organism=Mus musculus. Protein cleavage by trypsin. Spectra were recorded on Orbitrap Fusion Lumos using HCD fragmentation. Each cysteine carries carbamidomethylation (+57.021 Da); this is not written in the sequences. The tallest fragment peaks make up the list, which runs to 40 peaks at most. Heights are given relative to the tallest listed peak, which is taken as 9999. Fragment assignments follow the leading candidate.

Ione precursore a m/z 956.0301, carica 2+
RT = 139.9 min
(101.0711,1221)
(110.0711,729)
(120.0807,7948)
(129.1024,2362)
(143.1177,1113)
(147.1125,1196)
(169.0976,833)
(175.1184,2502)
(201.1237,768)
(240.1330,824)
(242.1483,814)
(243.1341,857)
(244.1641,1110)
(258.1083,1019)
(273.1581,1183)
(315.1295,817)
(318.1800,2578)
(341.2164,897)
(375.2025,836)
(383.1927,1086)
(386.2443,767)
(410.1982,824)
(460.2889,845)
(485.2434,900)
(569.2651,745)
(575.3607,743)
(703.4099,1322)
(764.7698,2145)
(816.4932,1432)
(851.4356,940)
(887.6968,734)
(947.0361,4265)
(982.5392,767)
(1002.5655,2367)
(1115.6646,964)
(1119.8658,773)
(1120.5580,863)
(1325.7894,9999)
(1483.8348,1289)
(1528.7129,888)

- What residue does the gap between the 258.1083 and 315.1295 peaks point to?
  The gap is 57.0212, which matches glycine (G), residue mass 57.0215.

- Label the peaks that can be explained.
  y1 +R = 175.12, y6 = 703.41, y7 +L = 816.49, y8 +W = 1002.57, y9 +L = 1115.66, y11 +PL = 1325.79, b2 +QE = 258.11, b3 +G = 315.13, b4-H2O = 410.20, b6-NH3 = 569.27, a1 = 101.07, p-H2O++ = 947.04, int(AP) = 169.10, int(LS) = 201.12, int(LQ) = 242.15

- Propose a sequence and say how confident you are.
  QEGLSAPLLWLQSSLIR (very likely)